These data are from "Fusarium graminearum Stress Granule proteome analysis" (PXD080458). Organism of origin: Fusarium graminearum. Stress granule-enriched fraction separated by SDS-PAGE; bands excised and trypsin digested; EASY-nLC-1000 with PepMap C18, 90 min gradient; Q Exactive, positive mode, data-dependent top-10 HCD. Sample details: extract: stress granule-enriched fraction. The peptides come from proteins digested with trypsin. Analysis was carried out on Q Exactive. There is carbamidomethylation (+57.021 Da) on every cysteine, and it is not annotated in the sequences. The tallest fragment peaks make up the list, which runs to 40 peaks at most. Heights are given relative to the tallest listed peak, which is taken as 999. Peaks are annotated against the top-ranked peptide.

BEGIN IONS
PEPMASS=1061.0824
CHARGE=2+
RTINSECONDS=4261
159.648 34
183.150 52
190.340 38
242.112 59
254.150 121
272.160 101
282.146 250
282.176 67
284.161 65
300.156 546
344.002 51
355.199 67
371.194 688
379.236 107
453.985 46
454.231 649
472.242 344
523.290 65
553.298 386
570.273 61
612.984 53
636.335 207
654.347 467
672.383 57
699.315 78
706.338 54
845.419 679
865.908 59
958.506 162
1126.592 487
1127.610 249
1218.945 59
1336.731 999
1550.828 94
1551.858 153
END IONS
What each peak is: 845.42 = y8 | 958.51 = y9 | 1126.59 = y11 | 1336.73 = y13 | 300.16 = b3 | 371.19 = b4 | 472.24 = b5 | 282.15 = b3-H2O | 454.23 = b5-H2O | 553.30 = b6-H2O | 654.35 = b7-H2O | 272.16 = a3 | 242.11 = PSG internal | 355.20 = LPSG internal | 379.24 = PLPA internal | 523.29 = PALPSG internal | 570.27 = PSGWAA internal
Ranked matches:
- [Acetyl]-ASVATVTLPLPALPSGWAAEK (0.90)
PTMs: acetylation on the N-terminus | Formula: C98H157N23O29 | Error: -0.7 ppm | Intensity explained: 80% | Cleavages seen: 7 of 20 | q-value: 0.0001 | Taxon: Gibberella zeae | Neutral mass: 2120.150 Da | Order taken from the database: A1-V3, V6-L8, P9-L10, P11-A12, P14-K21